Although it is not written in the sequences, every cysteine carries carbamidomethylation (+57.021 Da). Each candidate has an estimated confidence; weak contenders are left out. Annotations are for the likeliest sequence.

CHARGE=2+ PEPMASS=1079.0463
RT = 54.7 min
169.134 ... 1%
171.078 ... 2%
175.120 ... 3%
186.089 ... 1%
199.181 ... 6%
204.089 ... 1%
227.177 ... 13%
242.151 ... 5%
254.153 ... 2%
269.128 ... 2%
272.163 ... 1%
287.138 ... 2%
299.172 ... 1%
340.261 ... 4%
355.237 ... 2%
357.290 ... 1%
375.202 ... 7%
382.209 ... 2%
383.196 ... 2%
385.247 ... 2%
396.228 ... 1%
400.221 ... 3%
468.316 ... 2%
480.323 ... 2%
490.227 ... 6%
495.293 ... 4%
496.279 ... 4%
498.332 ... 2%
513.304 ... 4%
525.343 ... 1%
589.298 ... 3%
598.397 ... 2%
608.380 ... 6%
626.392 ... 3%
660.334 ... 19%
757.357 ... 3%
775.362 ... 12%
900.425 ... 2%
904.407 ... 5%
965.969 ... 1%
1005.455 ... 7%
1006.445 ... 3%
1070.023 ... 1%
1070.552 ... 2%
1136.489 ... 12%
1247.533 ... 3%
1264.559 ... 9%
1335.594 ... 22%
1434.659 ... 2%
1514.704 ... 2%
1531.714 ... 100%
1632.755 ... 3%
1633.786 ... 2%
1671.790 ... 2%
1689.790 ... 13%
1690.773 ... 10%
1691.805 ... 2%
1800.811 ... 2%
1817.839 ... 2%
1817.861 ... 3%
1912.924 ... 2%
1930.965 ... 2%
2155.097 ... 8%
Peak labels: y1 +R at 175.120, y3 +AE at 375.202, y4 +D at 490.227, y5 +V at 589.298, y6 +A at 660.334, y7 +D at 775.362, y8 +E at 904.407, y9 +T at 1005.455, y10 +M at 1136.489, y11 +Q at 1264.559, y12 +A at 1335.594, y13 +V at 1434.659, y14 +P at 1531.714, y15 +T at 1632.755, y16 +G at 1689.790, y17 +Q at 1817.839, y18^2 +L at 965.969, b2 +IL at 227.177, b3 +L at 340.261, b4 +Q at 468.316, b5 +G at 525.343, b6 +T at 626.392, y2-NH3 at 287.138, y7-H2O at 757.357, y11-NH3 at 1247.533, y16-H2O at 1671.790, y17-NH3 at 1800.811, y17-H2O^2 at 900.425, y18-H2O at 1912.924, b6-H2O at 608.380, a2 at 199.181, a6 at 598.397, QG internal at 186.089, LQ internal at 242.151, LQG internal at 299.172, LLQ internal at 355.237, PVAQ internal at 396.228, LQGT internal at 400.221
Plausible peptides:
1. ILLQGTPVAQMTEDAVDAER | 0.99
Elemental formula: C91H153N25O33S
Calculated monoisotopic mass: 2156.0783 Da
Error: -0.1 ppm
Bonds covered: 17 of 19
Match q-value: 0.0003
Organism: Homo sapiens
Measured neutral mass: 2156.078 Da
Stretches of unproven order: A18-E19

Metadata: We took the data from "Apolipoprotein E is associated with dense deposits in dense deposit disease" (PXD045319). The analysed material came from Homo sapiens. Sample conditions: material: laser-microdissected glomeruli (FFPE kidney biopsy); clinical group: dense deposit disease. The proteins underwent trypsin digestion.